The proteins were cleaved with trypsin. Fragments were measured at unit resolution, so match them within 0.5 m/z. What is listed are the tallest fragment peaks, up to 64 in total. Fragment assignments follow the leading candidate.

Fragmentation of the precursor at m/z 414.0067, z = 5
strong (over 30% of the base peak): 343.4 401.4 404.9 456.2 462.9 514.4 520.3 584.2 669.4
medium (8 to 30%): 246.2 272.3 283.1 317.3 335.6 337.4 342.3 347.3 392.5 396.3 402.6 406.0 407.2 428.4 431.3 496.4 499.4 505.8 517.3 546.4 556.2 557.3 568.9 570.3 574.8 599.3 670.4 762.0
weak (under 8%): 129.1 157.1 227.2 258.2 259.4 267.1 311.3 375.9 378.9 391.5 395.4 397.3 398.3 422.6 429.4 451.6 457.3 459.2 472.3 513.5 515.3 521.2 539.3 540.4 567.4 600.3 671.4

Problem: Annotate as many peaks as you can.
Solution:
246.2	y2
317.3	y3
401.4	y7^2
514.4	y9^2
343.4	y9^3
567.4	b5
462.9	b8^2
520.3	b9^2
347.3	b9^3
568.9	b10^2
762.0	b13^2
584.2	b15^3
129.1	y1-18
546.4	y14^3 or b14^3

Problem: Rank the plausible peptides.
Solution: GKEDHEDLDPEEKNIAVK (confident)

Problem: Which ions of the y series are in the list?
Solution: y2, y3, y7 and y9.